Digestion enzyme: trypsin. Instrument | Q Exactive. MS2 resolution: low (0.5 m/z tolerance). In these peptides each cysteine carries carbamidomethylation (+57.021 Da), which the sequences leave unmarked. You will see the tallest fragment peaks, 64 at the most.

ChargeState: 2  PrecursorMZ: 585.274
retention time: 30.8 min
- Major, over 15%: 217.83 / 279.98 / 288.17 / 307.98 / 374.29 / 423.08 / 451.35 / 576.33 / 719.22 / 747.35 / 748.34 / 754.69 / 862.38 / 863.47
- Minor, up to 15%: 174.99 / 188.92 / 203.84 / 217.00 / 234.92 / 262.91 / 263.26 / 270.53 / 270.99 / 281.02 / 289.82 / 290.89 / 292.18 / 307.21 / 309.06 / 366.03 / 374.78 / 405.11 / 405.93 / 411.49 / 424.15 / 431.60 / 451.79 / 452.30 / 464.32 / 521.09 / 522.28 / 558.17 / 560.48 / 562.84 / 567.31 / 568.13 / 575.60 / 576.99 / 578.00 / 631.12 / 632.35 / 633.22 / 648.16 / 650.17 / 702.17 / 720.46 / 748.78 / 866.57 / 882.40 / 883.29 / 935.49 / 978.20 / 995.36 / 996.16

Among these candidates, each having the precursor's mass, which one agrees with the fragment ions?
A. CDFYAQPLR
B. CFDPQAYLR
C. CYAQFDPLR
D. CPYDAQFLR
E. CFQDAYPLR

Answer: B

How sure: very strong, 99%
Ions assigned: 862.38 (y7), 747.35 (y6), 423.08 (b3), 576.33 (precursor-H2O^2+), 748.34 (y6 isotope), 863.47 (y7 isotope), 279.98 (a2), 307.98 (b2), 451.35 (y3), 288.17 (y2), 719.22 (b6), 374.29 (y6^2+), 522.28 (y4), 882.40 (b7), 424.15 (b3 isotope), 405.11 (b3-H2O), 995.36 (b8), 631.12 (b5-NH3), 633.22 (y5-NH3), 702.17 (b6-NH3), 648.16 (b5), 174.99 (y1)